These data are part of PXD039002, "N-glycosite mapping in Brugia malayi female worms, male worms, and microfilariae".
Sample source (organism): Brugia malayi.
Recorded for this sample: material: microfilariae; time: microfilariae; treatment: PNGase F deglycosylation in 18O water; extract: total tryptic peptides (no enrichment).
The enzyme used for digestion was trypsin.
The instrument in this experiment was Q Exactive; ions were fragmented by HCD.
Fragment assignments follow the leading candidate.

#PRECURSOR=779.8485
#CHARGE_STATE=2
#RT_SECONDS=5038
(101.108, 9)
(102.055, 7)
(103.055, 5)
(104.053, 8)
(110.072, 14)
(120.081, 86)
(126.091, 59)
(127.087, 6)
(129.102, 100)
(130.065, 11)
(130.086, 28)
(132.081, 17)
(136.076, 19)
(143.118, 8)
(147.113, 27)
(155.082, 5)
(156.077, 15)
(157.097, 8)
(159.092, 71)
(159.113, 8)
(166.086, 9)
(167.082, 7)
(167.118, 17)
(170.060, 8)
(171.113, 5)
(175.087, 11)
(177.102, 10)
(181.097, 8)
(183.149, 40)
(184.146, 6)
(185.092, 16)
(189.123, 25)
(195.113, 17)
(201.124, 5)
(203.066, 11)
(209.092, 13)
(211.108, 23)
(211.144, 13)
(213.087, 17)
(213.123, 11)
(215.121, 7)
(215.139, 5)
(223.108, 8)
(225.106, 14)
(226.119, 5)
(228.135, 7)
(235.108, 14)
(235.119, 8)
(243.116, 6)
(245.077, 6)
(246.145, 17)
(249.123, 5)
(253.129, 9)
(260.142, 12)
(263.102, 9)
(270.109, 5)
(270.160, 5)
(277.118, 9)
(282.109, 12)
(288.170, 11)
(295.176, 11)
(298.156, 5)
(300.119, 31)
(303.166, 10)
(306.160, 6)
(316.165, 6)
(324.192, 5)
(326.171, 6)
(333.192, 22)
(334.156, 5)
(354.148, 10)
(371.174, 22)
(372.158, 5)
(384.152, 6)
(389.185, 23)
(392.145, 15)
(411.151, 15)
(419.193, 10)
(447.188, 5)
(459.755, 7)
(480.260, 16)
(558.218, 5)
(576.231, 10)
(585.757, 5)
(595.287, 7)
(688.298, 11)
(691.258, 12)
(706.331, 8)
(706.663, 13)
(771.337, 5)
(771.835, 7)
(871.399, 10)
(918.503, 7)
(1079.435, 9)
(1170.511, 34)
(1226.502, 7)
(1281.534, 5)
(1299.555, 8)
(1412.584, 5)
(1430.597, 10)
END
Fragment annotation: y1-H2O 129.102; immonium F 120.081; immonium W 159.092; y9 1170.511; internal PSD 300.119; y1-NH3 130.086; y1 147.113; b3 389.185; b3-H2O 371.174; y2 333.192; y3 480.260; internal DFE 392.145; b2 260.142; internal PSD-H2O 282.109; internal PSDFED 691.258; b6 688.298; y6 871.399; internal PSDFE 576.231; y11 1430.597; a1 101.108; b9 1079.435; y10 1299.555; immonium M 104.053; b10 1226.502; immonium E 102.055; y4 595.287; p-NH3++ 13C 771.835; y2-NH3 316.165; b2-NH3 243.116; p-NH3++ 771.337; b11 1412.584; internal PSDF 447.188; y9++ 585.757; y10-H2O 1281.534; b3-NH3 372.158
Likeliest peptide: KMEPSDFEDFWK
Conf.: 99%
Alternatives: none found
Molecular formula: C72H99N15O22S
Calculated monoisotopic mass: 1557.6810 Da
Precursor error: +0.9 ppm
Bonds covered: 8 of 11
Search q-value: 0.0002
Source protein: BMA-ENPL-1, isoform b (bma-enpl-1, A0A1P6C609)
Species: Brugia malayi
Precursor neutral mass: 1557.682 Da
Order not shown by the fragments: P4-D6, F7-E8